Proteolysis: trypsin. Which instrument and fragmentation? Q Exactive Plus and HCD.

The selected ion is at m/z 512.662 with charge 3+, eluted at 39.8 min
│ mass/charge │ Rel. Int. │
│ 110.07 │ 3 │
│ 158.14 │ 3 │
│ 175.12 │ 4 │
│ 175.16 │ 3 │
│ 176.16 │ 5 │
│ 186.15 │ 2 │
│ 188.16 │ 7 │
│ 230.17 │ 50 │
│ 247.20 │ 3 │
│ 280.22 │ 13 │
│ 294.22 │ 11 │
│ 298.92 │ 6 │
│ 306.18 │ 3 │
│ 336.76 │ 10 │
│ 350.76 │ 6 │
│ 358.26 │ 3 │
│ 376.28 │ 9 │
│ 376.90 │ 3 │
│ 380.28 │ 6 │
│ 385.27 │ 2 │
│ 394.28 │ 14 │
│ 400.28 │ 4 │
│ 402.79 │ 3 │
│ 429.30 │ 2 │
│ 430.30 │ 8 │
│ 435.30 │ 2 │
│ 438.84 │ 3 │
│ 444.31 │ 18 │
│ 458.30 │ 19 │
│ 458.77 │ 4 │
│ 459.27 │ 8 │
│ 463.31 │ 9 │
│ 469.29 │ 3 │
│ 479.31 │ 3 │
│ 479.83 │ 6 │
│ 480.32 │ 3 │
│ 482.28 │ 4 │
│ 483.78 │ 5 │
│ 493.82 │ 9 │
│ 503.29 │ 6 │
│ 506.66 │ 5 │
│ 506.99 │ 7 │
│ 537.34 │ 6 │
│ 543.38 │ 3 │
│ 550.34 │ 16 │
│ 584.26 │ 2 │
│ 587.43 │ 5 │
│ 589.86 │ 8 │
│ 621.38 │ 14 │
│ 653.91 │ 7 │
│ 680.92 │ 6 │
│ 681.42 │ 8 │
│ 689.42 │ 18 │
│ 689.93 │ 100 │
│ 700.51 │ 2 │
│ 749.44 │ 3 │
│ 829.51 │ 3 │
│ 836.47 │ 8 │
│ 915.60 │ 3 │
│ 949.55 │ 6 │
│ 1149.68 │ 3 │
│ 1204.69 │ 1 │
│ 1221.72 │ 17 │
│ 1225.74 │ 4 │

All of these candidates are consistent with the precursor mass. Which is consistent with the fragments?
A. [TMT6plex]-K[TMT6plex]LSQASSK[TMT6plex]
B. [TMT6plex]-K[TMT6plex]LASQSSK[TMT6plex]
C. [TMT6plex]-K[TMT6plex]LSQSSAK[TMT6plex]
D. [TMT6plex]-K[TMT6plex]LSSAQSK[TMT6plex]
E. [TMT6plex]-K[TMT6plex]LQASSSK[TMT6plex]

Choose A, [TMT6plex]-K[TMT6plex]LSQASSK[TMT6plex]. In terms of matched b and y ions, the counts are 16 for A, 11 for B, 12 for C, 11 for D and 11 for E.

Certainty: high
Peak annotations: 376.28 [y1], 463.31 [y2], 550.34 [y3], 621.38 [y4], 749.44 [y5], 836.47 [y6], 949.55 [y7], 587.43 [b1], 294.22 [b1^2], 700.51 [b2], 350.76 [b2^2], 394.28 [b3^2], 915.60 [b4], 458.30 [b4^2], 493.82 [b5^2], 537.34 [b6^2], 358.26 [y1-H2O], 385.27 [b3-H2O^2], 506.66 [parent-H2O^3], 506.99 [parent-NH3^3], 230.17 [cleaved tag]